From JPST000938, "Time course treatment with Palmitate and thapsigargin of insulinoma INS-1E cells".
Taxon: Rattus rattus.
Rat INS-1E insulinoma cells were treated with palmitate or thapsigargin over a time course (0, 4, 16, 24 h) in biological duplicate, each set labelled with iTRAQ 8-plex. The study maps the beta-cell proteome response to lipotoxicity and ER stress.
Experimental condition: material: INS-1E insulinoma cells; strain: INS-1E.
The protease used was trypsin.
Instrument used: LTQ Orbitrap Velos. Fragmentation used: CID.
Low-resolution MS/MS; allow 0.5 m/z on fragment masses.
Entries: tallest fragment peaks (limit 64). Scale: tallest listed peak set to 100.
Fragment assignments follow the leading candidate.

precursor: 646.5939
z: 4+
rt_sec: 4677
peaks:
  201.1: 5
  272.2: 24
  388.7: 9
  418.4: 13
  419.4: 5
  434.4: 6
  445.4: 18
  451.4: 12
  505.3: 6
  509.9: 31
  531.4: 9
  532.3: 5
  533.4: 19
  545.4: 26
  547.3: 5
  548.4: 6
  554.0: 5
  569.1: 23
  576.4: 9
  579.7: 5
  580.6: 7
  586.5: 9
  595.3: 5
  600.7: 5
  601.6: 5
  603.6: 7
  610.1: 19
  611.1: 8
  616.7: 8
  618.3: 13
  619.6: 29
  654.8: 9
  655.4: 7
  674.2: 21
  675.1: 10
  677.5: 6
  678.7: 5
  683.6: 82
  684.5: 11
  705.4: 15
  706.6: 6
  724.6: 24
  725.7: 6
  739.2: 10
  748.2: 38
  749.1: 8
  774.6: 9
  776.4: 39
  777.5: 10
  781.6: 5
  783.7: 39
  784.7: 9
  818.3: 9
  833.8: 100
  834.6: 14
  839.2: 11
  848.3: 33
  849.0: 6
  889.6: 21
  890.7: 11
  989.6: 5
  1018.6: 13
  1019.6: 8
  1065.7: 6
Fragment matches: 434.4 b1, 505.3 b2, 509.9 b7++, 533.4 y9++, 548.4 a3, 569.1 y10++, 576.4 b3, 619.6 y11++, 654.8 y12++, 683.6 y13++, 705.4 b4, 724.6 b12++, 748.2 y14++, 774.6 y15-H2O++, 776.4 b5, 777.5 b5 13C, 783.7 y15++, 848.3 y16++, 889.6 b6, 890.7 b6 13C, 1018.6 b7, 1019.6 b7 13C, 1065.7 y9
Assignment: [+304.2054]-EAAEAIEAEGATAPLTELLHSR 99%
Modified residues: an iTRAQ 8-plex tag on the N-terminus; Chemical formula: C104[13C]7H183N30[15N]O39; Share of listed intensity explained: 51%; Protein match: Catenin beta-1 (Ctnnb1, Q9WU82); Protein positions: 626-647; Neutral mass: 2582.346 Da; Order taken from the database: P14-R22